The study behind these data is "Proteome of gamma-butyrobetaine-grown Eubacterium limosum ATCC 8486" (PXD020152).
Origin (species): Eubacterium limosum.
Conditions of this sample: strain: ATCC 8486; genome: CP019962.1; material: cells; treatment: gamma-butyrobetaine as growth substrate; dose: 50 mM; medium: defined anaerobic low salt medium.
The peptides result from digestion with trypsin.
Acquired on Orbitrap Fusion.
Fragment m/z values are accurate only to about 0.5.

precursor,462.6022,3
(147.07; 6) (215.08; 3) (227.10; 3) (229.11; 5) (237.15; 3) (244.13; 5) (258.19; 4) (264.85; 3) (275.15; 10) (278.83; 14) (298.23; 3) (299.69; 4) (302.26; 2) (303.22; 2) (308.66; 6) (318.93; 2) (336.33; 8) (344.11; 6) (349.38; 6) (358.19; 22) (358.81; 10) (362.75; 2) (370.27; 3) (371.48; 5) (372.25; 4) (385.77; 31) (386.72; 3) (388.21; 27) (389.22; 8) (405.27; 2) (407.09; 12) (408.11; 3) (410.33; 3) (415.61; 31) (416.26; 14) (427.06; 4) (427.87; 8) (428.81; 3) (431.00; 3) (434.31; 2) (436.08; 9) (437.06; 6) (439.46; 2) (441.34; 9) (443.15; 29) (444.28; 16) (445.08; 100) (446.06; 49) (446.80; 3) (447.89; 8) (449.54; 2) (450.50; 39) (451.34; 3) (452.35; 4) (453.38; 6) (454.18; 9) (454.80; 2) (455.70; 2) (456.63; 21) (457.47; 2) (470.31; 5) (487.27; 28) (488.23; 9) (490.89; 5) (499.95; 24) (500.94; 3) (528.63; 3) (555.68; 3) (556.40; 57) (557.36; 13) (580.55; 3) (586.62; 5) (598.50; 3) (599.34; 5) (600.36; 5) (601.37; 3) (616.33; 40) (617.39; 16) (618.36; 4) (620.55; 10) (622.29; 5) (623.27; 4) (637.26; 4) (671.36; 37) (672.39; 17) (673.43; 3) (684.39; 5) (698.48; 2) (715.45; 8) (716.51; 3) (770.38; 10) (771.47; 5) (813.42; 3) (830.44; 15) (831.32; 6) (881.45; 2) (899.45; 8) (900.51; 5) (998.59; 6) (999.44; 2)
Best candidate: ITDIIDVEVLQK
Posterior probability: 0.99
Alternatives: -
PTMs: none
Molecular formula: C62H108N14O21
Mass error: +2.5 ppm
Matched intensity: 56%
Backbone bonds with an ion: 9 of 11
Observed mass: 1384.785 Da
Residues the ladder does not order: I1-T2, D3-I4
Matched peaks: 556.40 b10 2+ or b5 | 616.33 y5 | 450.50 b8 2+ | 671.36 b6 | 385.77 b7 2+ | 415.61 y7 2+ | 443.15 b4 | 487.27 y4 | 388.21 y3 | 499.95 b9 2+ | 358.19 y6 2+ | 456.63 precursor-H2O 3+ | 672.39 b6 iso1 | 617.39 y5 iso1 | 830.44 y7 | 278.83 b5 2+ | 620.55 b11 2+ | 770.38 b7 | 275.15 y2 | 441.34 b8-H2O 2+ | 488.23 y4 iso1 | 715.45 y6 | 899.45 b8 | 389.22 y3 iso1 | 998.59 b9 | 147.07 y1 | 831.32 y7 iso1 | 470.31 y4-NH3 | 900.51 b8 iso1 | 771.47 b7 iso1 | 599.34 y5-NH3 | 215.08 b2 | 716.51 y6 iso1 | 999.44 b9 iso1